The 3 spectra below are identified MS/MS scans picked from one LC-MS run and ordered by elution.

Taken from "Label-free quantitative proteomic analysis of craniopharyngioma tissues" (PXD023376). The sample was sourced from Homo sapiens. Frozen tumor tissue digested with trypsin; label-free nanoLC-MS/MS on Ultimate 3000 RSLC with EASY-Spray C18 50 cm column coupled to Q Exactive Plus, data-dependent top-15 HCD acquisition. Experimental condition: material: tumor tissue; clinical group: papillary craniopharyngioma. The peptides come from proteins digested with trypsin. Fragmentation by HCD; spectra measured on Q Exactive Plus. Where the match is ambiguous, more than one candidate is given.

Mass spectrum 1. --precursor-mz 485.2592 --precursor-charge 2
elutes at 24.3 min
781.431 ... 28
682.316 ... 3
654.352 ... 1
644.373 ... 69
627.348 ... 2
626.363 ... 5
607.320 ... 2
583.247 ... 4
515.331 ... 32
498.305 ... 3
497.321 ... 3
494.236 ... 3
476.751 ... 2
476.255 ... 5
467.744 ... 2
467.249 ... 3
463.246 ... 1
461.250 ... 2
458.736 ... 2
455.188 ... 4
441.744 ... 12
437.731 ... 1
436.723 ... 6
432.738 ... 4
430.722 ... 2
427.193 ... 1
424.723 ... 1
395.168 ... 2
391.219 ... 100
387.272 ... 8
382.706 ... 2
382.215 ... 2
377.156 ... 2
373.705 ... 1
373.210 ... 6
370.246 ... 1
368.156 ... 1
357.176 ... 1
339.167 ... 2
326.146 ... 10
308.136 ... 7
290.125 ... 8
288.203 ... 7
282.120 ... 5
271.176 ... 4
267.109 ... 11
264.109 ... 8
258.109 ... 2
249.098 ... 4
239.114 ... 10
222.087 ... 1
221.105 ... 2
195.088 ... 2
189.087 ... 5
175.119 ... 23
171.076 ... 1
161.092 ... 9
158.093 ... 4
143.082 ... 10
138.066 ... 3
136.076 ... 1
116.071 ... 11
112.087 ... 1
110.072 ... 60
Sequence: STHEQVLR (confidence 99%)
Modified residues: none
Bonds covered: 7 of 7
Peptide ends: one end was not made by the enzyme
Explained peaks:
391.22 → y6^2+
644.37 → y5
110.07 → imm H
515.33 → y4
781.43 → y6
175.12 → y1
441.74 → y7^2+
267.11 → int HE
326.15 → b3
239.11 → int TH
161.09 → a2
387.27 → y3
288.20 → y2
308.14 → b3-H2O
626.36 → y5-H2O
189.09 → b2
476.26 → prec-H2O^2+
158.09 → y1-NH3
455.19 → b4
249.10 → int HE-H2O
271.18 → y2-NH3
583.25 → b5
432.74 → y7-H2O^2+
682.32 → b6
494.24 → int HEQV
498.31 → y4-NH3
497.32 → y4-H2O
627.35 → y5-NH3
382.71 → y6-NH3^2+
476.75 → prec-NH3^2+
382.22 → y6-H2O^2+
221.11 → int TH-H2O
395.17 → int HEQ
258.11 → int EQ
339.17 → int EQV-H2O
377.16 → int HEQ-H2O
357.18 → int EQV
427.19 → a4
171.08 → b2-H2O
370.25 → y3-NH3
368.16 → int THE
112.09 → imm R-NH3

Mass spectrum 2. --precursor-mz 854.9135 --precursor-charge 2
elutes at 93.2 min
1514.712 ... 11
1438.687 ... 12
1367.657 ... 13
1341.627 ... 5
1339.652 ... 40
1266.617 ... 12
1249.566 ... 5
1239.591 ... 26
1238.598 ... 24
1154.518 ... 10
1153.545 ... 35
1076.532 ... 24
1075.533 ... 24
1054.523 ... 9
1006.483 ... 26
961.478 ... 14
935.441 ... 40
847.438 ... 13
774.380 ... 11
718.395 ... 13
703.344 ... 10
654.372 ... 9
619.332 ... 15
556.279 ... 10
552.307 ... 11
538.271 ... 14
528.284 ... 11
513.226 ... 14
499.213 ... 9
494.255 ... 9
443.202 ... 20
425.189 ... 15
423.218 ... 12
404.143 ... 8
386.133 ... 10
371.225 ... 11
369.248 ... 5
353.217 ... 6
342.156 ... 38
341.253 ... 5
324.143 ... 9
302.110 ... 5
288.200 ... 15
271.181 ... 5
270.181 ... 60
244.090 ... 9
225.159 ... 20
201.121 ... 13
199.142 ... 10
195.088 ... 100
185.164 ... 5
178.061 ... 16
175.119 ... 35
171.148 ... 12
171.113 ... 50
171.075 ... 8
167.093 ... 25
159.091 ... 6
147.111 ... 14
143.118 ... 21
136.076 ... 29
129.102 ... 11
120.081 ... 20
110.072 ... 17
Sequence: GHFTLFAPTNEAFEK (confidence 90%)
Modified residues: none
Bonds covered: 9 of 14
Peptide ends: one end was not made by the enzyme
Explained peaks:
195.09 → b2
935.44 → y8
342.16 → b3
1153.55 → y10
1006.48 → y9
167.09 → a2
443.20 → b4
120.08 → imm F
110.07 → imm H
425.19 → b4-H2O
147.11 → y1
538.27 → b5-H2O
513.23 → int PTNEA
1367.66 → y12
1266.62 → y11
423.22 → y3
528.28 → a5
129.10 → y1-H2O
774.38 → b7
1514.71 → y13
703.34 → b6
556.28 → b5
244.09 → int NE
494.26 → y4
324.14 → b3-H2O

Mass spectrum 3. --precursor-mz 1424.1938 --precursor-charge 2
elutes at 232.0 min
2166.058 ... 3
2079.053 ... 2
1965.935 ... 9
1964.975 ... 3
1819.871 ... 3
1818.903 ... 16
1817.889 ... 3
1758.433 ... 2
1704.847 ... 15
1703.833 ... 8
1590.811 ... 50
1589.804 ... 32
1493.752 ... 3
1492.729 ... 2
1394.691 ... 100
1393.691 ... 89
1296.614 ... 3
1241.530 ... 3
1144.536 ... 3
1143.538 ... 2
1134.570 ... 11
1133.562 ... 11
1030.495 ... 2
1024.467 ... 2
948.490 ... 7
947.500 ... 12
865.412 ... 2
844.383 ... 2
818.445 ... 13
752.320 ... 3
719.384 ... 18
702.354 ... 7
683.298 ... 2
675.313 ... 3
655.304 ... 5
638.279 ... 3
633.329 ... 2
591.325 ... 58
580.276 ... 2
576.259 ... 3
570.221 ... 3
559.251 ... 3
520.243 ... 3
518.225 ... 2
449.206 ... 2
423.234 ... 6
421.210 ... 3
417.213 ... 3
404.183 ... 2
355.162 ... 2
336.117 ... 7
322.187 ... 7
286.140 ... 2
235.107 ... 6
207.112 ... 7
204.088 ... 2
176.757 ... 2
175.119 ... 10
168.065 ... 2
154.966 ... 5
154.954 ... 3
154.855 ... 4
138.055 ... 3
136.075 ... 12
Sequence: AYYN[Deamidated]GISLFNNPVPYWEVQPATFR (confidence 98%)
Modified residues: deamidation on N4
Bonds covered: 18 of 23
Explained peaks:
1394.69 → y11 isotope
1393.69 → y11
591.33 → y5
1590.81 → y13 isotope
1589.80 → y13
719.38 → y6
1704.85 → y14 isotope
818.45 → y7
136.08 → imm Y
947.50 → y8
1134.57 → y9 isotope
1133.56 → y9
175.12 → y1
1703.83 → y14
322.19 → y2
702.35 → y6-NH3
207.11 → a2
336.12 → int YN[Deamidated]G
235.11 → b2
423.23 → y3
655.30 → a6
752.32 → b7-H2O
570.22 → b5
1817.89 → y15
1241.53 → b11-NH3
417.21 → int PATF
1296.61 → y10
1964.98 → y16
1144.54 → b10
675.31 → int PYWEV
1492.73 → y12
865.41 → b8-H2O
1030.50 → b9
286.14 → int N[Deamidated]GI
683.30 → b6